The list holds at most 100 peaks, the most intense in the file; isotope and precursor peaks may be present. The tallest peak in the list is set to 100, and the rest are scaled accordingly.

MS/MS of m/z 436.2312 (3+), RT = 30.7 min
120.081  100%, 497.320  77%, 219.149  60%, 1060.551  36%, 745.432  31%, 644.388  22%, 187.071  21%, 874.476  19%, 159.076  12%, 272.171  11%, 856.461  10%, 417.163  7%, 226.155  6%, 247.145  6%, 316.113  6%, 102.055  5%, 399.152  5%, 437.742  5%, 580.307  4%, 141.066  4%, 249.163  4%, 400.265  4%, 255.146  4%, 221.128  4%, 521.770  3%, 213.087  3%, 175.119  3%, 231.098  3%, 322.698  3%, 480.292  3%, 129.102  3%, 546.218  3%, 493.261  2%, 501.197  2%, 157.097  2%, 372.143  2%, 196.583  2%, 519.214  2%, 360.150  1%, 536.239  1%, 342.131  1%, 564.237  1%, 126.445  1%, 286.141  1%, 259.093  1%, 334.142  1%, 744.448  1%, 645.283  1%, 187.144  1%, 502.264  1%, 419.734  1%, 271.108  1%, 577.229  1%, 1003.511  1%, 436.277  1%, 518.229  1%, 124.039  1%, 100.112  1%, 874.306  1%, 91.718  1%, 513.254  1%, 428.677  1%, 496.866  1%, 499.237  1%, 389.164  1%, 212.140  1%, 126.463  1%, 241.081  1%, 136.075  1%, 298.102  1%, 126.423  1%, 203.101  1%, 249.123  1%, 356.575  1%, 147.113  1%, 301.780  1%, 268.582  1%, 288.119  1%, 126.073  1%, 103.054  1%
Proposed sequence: FVGEETFPKPR (99%)
Mods: none
Chemical formula: C61H91N15O17
Bonds covered: 10 of 10
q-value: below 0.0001
Source protein: WH2 domain-containing protein (SMACR_02821, A0A8S9A016)
Residues the ladder does not order: none
Fragment assignments:
* 120.081 = imm. F
* 497.320 = y4
* 219.149 = a2
* 745.432 = y6
* 644.388 = y5
* 187.071 = internal GE
* 874.476 = y7
* 159.076 = internal GE-CO
* 272.171 = y2
* 856.461 = y7-H2O
* 417.163 = internal GEET
* 226.155 = internal PK
* 247.145 = b2
* 316.113 = internal GEE
* 102.055 = imm. E
* 580.307 = y10 2+
* 249.163 = y4 2+
* 400.265 = y3
* 255.146 = y2-NH3
* 221.128 = internal TF-CO
* 521.770 = y9-H2O 2+
* 213.087 = internal ET-H2O
* 175.119 = y1
* 231.098 = internal ET
* 322.698 = y5 2+
* 480.292 = y4-NH3
* 129.102 = internal VG-CO
* 493.261 = y8-H2O 2+
* 157.097 = internal VG
* 286.141 = internal VGE
* 259.093 = internal EE
* 645.283 = b6-H2O
* 502.264 = y8 2+
* 1003.511 = y8
* 241.081 = internal EE-H2O
* 298.102 = internal GEE-H2O
* 203.101 = internal ET-CO
* 249.123 = internal TF

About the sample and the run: The sample is from Sordaria macrospora. The protein sample was treated with trypsin for digestion.